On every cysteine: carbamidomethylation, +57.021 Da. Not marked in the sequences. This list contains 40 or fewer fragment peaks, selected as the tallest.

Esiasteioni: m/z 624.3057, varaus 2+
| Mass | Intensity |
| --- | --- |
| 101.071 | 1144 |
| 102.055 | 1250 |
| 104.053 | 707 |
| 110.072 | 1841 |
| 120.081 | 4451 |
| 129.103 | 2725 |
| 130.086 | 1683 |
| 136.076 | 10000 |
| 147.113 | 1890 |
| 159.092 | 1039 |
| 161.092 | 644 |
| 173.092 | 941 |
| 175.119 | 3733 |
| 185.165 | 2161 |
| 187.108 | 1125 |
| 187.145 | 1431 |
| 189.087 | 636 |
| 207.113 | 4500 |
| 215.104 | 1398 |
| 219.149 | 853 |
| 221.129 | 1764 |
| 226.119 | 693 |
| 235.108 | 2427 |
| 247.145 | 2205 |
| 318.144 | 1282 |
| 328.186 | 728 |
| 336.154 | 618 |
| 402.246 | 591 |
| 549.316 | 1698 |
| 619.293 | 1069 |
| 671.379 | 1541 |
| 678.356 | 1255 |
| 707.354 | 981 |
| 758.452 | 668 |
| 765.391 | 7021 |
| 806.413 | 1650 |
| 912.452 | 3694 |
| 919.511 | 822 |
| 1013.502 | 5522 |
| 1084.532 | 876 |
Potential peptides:
1) YATFSEFVQR, almost certain, 99%
PTMs: none | Chemical formula: C58H82N14O17 | Calculated monoisotopic mass: 1246.5982 Da | Precursor mass error: -1.1 ppm | Matched intensity: 67% | Bond coverage: 8 of 9 | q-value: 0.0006 | Order taken from the database: V8-Q9
Fragment ions: 136.076: Y immonium, 765.391: y6, 1013.502: y8, 207.113: a2, 120.081: F immonium, 175.119: y1, 912.452: y7, 235.108: b2, 247.145: internal FV, 549.316: y4, 318.144: b3-H2O, 678.356: y5, 102.055: E immonium, 101.071: Q immonium, 173.092: internal AT, 1084.532: y9, 219.149: internal FV-CO, 336.154: b3, 402.246: y3

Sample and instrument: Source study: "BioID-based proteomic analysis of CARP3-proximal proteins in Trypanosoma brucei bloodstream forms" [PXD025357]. Sample origin: Trypanosoma brucei. Conditions of this sample: material: cells; time: bloodstream form. The proteins underwent trypsin digestion. Spectra were acquired on Q Exactive. Processing: isotope clusters collapsed and converted to charge 1; other peaks left as measured.